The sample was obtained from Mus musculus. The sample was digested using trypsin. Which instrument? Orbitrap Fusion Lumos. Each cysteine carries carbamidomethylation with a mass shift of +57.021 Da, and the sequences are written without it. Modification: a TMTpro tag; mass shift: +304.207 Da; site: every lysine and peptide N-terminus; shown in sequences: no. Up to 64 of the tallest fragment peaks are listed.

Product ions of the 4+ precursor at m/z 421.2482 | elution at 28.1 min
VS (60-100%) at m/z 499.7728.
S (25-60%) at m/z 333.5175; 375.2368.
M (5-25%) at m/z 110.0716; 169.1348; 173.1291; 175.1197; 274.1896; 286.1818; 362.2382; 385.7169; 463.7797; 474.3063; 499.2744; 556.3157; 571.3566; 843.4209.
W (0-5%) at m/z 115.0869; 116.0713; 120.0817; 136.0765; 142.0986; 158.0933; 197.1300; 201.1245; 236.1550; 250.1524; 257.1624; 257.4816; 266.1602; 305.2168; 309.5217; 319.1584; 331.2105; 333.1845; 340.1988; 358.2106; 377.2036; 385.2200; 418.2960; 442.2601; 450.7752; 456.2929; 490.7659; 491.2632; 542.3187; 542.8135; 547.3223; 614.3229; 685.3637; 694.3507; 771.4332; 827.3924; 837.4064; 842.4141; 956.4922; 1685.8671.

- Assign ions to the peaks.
  175.1197,y1 +R
274.1896,y2 +V
375.2368,y3 +T
474.3063,y4 +V
571.3566,y5 +P
286.1818,y5(2+)
362.2382,b1 +G
250.1524,b2(2+) +H
614.3229,b3 +D
385.7169,b4(2+) +R
257.4816,b4(3+)
442.2601,b5(2+) +L
499.7728,b6(2+) +D
333.5175,b6(3+)
556.3157,b7(2+) +L
158.0933,y1-NH3
257.1624,y2-NH3
358.2106,y3-NH3
456.2929,y4-H2O
377.2036,b4-NH3(2+)
490.7659,b6-H2O(2+)
491.2632,b6-NH3(2+)
169.1348,internal PV-CO
173.1291,internal VT-CO
197.1300,internal PV
201.1245,internal VT
385.2200,internal DRL
110.0716,imm H
305.2168,cleaved tag

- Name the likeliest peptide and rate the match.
  GHDRLDLPVTVR (prob. 99%)

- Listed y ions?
  y1, y2, y3, y4 and y5.

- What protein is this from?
  Rho guanine nucleotide exchange factor 2 (Arhgef2, Q60875), residues 904 to 915.

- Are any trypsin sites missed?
  1 found, after R4.

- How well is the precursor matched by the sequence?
  Using the theoretical m/z of 421.2472, one obtains an error of +2.4 ppm.